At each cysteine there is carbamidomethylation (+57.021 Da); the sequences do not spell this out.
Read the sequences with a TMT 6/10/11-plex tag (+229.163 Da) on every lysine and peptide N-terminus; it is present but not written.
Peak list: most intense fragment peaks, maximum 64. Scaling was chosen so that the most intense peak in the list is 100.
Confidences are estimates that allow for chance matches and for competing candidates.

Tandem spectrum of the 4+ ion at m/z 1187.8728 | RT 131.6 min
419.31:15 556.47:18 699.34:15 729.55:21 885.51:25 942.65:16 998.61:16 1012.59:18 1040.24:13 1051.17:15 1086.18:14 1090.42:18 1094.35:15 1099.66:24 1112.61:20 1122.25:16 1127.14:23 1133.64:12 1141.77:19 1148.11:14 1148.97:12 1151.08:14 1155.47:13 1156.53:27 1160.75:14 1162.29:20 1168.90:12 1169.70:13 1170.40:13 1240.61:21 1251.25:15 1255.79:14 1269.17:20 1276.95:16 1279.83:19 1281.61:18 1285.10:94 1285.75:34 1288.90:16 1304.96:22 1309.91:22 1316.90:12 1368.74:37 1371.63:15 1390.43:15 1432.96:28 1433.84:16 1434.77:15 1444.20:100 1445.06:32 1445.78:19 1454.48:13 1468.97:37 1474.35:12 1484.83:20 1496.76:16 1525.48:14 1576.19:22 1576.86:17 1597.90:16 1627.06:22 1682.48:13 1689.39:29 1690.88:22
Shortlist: {"VAQNSPSVENIQTSQAEQAKPLQEDILMQNIETVHPFR": "almost certain, 99%"}
Modifications: only the fixed ones | Chemical formula: C200[13C]8H337N55[15N]2O67S | Theoretical neutral mass: 4747.4645 Da | Mass error: -0.5 ppm | Intensity explained: 52% | Residues the ladder does not order: A2-S5, P6-V8, T13-Q15, A16-Q18, P21-L22, E24-I26, E32-V34, P36-R38
Peak assignments: [(419.31, "y3"), (556.47, "y4"), (729.55, "b5"), (885.51, "y7"), (998.61, "y8"), (1012.59, "b8"), (1112.61, "y9"), (1141.77, "b9"), (1240.61, "y10"), (1255.79, "b10"), (1269.17, "y19^2"), (1285.10, "b20^2"), (1304.96, "y20^2"), (1368.74, "b11 or y21^2"), (1371.63, "y11"), (1390.43, "b22^2"), (1444.20, "b35^3"), (1454.48, "b23^2"), (1468.97, "y23^2"), (1474.35, "y37^3"), (1484.83, "y12"), (1496.76, "b12"), (1576.19, "y25^2 or b25^2"), (1597.90, "y13 or b13"), (1627.06, "y26^2"), (1689.39, "b27^2"), (1690.88, "y27^2")]

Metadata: Species sampled: Homo sapiens. Enzymatic digestion was performed using trypsin. The spectra come from Orbitrap Fusion Lumos, and fragmentation was by CID. Fragment masses are of low resolution, good to about 0.5 m/z.